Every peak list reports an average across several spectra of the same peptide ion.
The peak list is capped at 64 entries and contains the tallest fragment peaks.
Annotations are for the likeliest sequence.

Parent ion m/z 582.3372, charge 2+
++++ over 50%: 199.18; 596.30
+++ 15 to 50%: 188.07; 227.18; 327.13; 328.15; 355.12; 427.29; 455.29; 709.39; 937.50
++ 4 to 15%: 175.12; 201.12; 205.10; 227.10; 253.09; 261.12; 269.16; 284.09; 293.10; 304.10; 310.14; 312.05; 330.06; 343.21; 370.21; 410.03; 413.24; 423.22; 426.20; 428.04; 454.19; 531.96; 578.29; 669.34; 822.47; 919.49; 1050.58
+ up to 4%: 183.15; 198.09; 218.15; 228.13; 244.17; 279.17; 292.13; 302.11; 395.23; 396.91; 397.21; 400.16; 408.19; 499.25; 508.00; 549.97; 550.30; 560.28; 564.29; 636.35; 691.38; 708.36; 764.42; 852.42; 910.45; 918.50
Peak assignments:
- y5, 596.30
- a2, 199.18
- y8, 937.50
- b2, 227.18
- y6, 709.39
- b4, 455.29
- internal-PET, 328.15
- a4, 427.29
- y3, 370.21
- y2, 269.16
- y7, 822.47
- internal-PET-H2O, 310.14
- y9, 1050.58
- y5-H2O, 578.29
- y8-H2O, 919.49
- internal-PE, 227.10
- y6-H2O, 691.38
- y4, 499.25
ID: ILDIIPETLH (high, 99%)
Elemental formula: C54H90N12O16; Matched intensity: 58%; Backbone bonds with an ion: 8 of 9; Protein match: Fructose-1,6-bisphosphatase class 1 (fbp, P0A993); Species: Escherichia coli

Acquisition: Species: Escherichia coli. The data were collected using HCD fragmentation.